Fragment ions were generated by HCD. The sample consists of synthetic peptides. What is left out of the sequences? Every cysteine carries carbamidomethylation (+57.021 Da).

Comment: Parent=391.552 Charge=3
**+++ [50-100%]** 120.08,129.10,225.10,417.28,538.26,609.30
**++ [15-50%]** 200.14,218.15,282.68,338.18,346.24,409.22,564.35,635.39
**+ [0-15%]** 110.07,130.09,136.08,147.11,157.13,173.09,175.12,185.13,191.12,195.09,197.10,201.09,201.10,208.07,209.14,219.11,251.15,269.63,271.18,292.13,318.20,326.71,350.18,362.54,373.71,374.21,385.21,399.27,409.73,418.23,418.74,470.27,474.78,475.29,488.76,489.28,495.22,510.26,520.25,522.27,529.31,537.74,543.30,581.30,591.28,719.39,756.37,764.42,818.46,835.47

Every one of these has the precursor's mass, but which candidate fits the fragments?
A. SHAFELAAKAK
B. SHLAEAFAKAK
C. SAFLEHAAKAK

Which one? B, SHLAEAFAKAK.

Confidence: very strong
Fragment annotation: 147.11 (y1) | 218.15 (y2) | 346.24 (y3) | 417.28 (y4) | 209.14 (y4^2) | 564.35 (y5) | 282.68 (y5^2) | 635.39 (y6) | 318.20 (y6^2) | 764.42 (y7) | 835.47 (y8) | 474.78 (y9^2) | 362.54 (y10^3) | 225.10 (b2) | 338.18 (b3) | 409.22 (b4) | 538.26 (b5) | 269.63 (b5^2) | 609.30 (b6) | 756.37 (b7) | 129.10 (y1-H2O) | 130.09 (y1-NH3) | 200.14 (y2-H2O) | 399.27 (y4-H2O) | 373.71 (y7-H2O^2) | 374.21 (y7-NH3^2) | 520.25 (b5-H2O) | 591.28 (b6-H2O) | 197.10 (a2) | 510.26 (a5) | 581.30 (a6) | 157.13 (internal-LA-CO) | 173.09 (internal-AE-CO) | 185.13 (internal-LA) | 191.12 (internal-AF-CO) | 201.09 (internal-AE) | 219.11 (internal-AF) | 251.15 (internal-HL) | 271.18 (internal-AKA) | 385.21 (internal-LAEA) | 110.07 (imm H) | 120.08 (imm F)